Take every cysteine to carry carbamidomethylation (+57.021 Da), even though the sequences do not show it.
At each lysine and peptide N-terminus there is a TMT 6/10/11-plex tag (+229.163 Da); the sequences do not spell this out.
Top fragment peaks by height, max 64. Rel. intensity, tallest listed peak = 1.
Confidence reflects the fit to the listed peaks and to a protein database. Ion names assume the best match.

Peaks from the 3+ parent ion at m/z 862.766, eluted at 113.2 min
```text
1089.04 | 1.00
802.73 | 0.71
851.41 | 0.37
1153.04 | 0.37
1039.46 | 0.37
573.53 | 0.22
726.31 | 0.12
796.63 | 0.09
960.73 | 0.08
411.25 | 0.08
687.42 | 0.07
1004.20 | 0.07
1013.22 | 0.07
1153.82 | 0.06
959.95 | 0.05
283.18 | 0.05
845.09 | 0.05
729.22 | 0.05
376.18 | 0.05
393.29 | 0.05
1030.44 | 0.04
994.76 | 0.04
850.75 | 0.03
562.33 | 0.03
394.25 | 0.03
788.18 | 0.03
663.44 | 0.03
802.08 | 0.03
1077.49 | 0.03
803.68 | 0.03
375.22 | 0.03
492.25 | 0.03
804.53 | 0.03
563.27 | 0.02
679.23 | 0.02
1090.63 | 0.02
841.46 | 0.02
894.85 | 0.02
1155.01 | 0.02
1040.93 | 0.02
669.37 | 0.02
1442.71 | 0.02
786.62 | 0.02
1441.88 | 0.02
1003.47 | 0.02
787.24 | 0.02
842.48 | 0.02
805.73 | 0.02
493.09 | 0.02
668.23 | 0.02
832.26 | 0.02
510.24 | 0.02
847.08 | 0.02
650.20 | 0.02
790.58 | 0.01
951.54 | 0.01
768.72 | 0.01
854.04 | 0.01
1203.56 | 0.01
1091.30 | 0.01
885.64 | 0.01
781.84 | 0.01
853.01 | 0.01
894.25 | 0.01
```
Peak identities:
283.18: y2
411.25: y3
1013.22: y16²⁺
562.33: b3
573.53: b6²⁺
729.22: b9²⁺
851.41: b11²⁺
959.95: b13²⁺
1039.46: b15²⁺
1089.04: b16²⁺
1153.04: b17²⁺
393.29: y3-H2O
492.25: y4-H2O
Peptide: GFQPEKPDVDESMSAVQTY - confident, 99%
Modified residues: only the fixed ones
Formula: C108[13C]8H178N24[15N]2O38S
Protein match: Citrate lyase alpha chain (PAPYR_9652, A0ABQ8U7X2)
Location: 928-946
Species: Paratrimastix pyriformis
Measured neutral mass: 2585.276 Da
Residues whose order the peaks leave open: G1-Q3, P4-K6, P7-V9, D10-E11, S12-M13, S14-A15, T18-Y19

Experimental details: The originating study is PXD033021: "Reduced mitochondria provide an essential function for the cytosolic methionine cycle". Sample organism: Paratrimastix pyriformis. The sample: material: cells; tmt channels: differential centrifugation subcellular fractions (LOPIT). Protein cleavage by trypsin. Acquisition details: instrument Orbitrap Fusion, fragmentation CID. Low-resolution MS/MS; allow 0.5 m/z on fragment masses.